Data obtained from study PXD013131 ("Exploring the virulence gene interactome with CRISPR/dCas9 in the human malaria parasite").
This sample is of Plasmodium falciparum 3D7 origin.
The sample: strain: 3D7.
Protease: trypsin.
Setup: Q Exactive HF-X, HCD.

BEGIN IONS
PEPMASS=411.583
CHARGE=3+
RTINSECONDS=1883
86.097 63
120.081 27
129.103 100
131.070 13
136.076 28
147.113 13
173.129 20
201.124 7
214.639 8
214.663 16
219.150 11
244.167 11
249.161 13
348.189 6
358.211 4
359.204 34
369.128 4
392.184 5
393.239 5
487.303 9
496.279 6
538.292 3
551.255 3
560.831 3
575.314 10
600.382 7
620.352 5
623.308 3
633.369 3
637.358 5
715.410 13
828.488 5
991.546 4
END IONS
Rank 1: IKYIDIKPSR
ID confidence: 0.99
Alternatives: -
Modified residues: none
Molecular formula: C57H97N15O15
Calculated monoisotopic mass: 1231.7289 Da
Share of listed intensity explained: 39%
Bond coverage: 6 of 9
From protein: Serine/arginine-rich splicing factor 4 (PF3D7_1022400, Q8IJI0)
Position in protein: 38-47
Measured neutral mass: 1231.727 Da
Explained peaks:
Imm-L/I	86.097
y3+	359.204
Imm-Y	136.076
y6+	715.410
y4+	487.303
y5+	600.382
y8++	496.279
internal-YID	392.184
y7+	828.488
y8+	991.546
y6++	358.211
b5+	633.369